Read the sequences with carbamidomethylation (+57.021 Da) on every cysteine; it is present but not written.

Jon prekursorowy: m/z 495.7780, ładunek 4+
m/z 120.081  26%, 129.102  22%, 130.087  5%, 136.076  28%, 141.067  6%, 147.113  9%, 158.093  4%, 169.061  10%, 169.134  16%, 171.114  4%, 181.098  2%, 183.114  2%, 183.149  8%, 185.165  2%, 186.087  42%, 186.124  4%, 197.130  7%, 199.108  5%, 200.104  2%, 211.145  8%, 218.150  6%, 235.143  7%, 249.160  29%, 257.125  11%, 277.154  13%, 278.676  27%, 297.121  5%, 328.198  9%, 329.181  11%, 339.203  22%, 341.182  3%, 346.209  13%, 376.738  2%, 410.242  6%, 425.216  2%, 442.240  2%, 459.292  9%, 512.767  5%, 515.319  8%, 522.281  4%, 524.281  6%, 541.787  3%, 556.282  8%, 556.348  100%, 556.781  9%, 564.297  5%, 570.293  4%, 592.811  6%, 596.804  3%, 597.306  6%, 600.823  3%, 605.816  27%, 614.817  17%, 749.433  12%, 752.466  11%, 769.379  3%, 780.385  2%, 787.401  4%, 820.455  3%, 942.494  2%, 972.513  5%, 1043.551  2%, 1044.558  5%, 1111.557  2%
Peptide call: ANAGKPKDPTFTPVPIQAK (confidence 99%)
Modifications: none | Mass error: -0.6 ppm | Matched intensity: 71% | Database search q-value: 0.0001
Assignments:
y1+ +K	147.113
y2+ +A	218.150
y3+ +Q	346.209
y4+ +I	459.292
y5+ +P	556.348
y5++	278.676
y7+ +PV	752.466
y7++	376.738
b2+ +AN	186.087
b3+ +A	257.125
b5+ +GK	442.240
b11++	564.297
b12++ +T	614.817
y1-H2O+	129.102
y1-NH3+	130.087
y3-H2O+	328.198
y3-NH3+	329.181
b2-NH3+	169.061
b4-NH3+	297.121
b5-NH3+	425.216
b12-H2O++	605.816
a2+	158.093
internal-PV-CO	169.134
internal-PT-CO	171.114
internal-PT-H2O	181.098
internal-PI-CO	183.149
internal-GK	186.124
internal-PV	197.130
internal-PT	199.108
internal-QA	200.104
internal-PI	211.145
internal-PIQ	339.203
internal-PKD	341.182
internal-PIQA	410.242
Imm-F	120.081

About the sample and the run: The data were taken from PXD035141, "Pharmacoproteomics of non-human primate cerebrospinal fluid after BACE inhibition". The sample material stems from Macaca mulatta. CSF (50 µL) digested with LysC and trypsin by FASP, desalted on C18 STAGE tips. 1 µg peptides on EASY-nLC 1000, 50 cm C18 column, 270 min gradient, Q Exactive, top 10 fragmentation, label-free quantification. Conditions of this sample: material: cerebrospinal fluid. The peptides come from proteins digested with trypsin. Acquisition: HCD on Q Exactive.